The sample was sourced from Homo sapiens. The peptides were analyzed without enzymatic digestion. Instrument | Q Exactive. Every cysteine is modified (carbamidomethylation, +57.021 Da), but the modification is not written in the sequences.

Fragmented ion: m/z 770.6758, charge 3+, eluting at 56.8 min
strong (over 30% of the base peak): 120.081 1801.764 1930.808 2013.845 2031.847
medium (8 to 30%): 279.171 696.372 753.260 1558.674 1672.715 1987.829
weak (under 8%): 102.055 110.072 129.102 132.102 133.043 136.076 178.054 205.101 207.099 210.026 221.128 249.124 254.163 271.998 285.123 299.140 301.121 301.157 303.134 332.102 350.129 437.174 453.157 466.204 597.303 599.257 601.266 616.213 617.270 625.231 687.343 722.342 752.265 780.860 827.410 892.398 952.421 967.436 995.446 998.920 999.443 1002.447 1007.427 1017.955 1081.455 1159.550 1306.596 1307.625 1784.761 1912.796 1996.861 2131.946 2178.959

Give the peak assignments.
102.055 = imm. E; 110.072 = imm. H; 120.081 = imm. F; 132.102 = y1; 133.043 = imm. C(cam); 221.128 = internal TF-CO; 249.124 = internal TF; 254.163 = b2; 279.171 = y2; 597.303 = b5; 696.372 = b6; 722.342 = b12^2; 827.410 = b7; 1007.427 = b17-H2O^2; 1081.455 = b18-NH3^2; 1306.596 = b11; 1558.674 = b13; 1672.715 = b14; 1784.761 = b15-NH3; 1801.764 = b15; 1912.796 = b16-H2O; 1930.808 = b16; 2013.845 = b17-H2O; 2031.847 = b17; 2178.959 = b18

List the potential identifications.
RPEVDVMCTAFHDNEETFL (confidence 99%)

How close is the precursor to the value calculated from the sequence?
Theoretical m/z 770.6770; mass error -1.6 ppm.

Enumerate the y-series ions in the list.
y1 and y2.

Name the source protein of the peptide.
Albumin (ALB, P02768), residues 141 to 159.